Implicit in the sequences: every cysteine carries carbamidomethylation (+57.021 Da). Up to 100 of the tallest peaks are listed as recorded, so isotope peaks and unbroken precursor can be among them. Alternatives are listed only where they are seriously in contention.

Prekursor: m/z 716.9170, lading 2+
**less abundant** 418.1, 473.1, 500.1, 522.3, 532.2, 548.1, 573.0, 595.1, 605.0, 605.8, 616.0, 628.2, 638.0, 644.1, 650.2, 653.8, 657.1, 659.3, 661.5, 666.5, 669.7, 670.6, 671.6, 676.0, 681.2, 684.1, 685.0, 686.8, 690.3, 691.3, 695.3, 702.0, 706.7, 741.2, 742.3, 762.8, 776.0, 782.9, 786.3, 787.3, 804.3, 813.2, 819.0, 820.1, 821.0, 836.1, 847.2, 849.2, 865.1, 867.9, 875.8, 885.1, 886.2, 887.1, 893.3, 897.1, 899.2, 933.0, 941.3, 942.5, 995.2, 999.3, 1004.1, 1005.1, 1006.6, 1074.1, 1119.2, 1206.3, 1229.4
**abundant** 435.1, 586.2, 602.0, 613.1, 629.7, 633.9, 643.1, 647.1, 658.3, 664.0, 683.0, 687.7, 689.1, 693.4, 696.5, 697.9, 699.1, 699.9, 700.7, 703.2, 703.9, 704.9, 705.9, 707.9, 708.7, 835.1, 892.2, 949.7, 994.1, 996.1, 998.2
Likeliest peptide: IILVFAEVICAGK
Confidence: 85%
Not ruled out: something unlisted, 15%
Formula: C67H113N15O17S | Monoisotopic mass: 1431.8160 Da | Mass error: +2.4 ppm | Bond coverage: 8 of 12 | Observed mass: 1431.819 Da
Peak assignments:
* 435.1 = y4
* 548.1 = y5
* 647.1 = y6
* 776.0 = y7
* 847.2 = y8
* 994.1 = y9
* 1206.3 = y11
* 586.2 = b5
* 657.1 = b6
* 786.3 = b7
* 998.2 = b9
* 1229.4 = b11
* 707.9 = p-H2O(2+)
* 995.2 = y9 isotope
* 999.3 = b9 isotope

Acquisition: Proteins were subjected to digestion with trypsin. Fragmentation was done with CID. The fragment scans are low resolution (about ±0.5 m/z).